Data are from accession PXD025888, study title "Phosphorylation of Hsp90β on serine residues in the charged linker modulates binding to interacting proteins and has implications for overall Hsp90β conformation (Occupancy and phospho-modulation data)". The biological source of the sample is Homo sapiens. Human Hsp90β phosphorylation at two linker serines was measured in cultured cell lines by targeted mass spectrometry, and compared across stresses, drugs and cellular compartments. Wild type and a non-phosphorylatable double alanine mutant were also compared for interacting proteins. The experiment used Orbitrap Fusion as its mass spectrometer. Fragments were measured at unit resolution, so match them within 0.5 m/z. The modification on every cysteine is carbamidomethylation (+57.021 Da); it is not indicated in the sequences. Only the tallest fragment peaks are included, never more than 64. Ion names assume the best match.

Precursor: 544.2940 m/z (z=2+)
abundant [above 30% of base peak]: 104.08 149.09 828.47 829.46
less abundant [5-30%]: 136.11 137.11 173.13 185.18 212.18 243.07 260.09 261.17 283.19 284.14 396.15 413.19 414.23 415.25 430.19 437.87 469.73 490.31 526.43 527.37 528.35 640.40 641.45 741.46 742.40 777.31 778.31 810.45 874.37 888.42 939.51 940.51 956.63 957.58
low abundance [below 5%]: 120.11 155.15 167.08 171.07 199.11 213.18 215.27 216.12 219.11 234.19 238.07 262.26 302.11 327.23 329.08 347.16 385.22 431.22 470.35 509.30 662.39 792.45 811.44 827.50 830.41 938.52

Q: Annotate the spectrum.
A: 828.47 (y8) | 829.46 (y8 M+1) | 527.37 (y5) | 414.23 (y4) | 260.09 (b2) | 741.46 (y7) | 185.18 (y1) | 640.40 (y6) | 243.07 (b2-17) | 939.51 (y9-17) | 742.40 (y7 M+1) | 396.15 (y4-18) | 956.63 (y9) | 810.45 (y8-18) | 528.35 (y5 M+1) | 430.19 (b4-18) | 940.51 (y9-17 M+1) | 957.58 (y9 M+1) | 415.25 (y4 M+1) | 641.45 (y6 M+1) | 167.08 (y1-18) | 327.23 (y3) | 238.07 (y2-18) | 347.16 (b3) | 509.30 (y5-18) | 938.52 (y9-18) | 329.08 (b3-18)

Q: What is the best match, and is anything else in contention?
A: MQSTLISAAR[Label:13C(6)15N(4)]
Match confidence: 99%

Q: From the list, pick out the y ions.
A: y1, y3, y4, y5, y6, y7, y8 and y9.

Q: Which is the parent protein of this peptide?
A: DNA mismatch repair protein Msh2 (MSH2, P43246), residues 492 to 501.

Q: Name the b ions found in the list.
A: b2 and b3.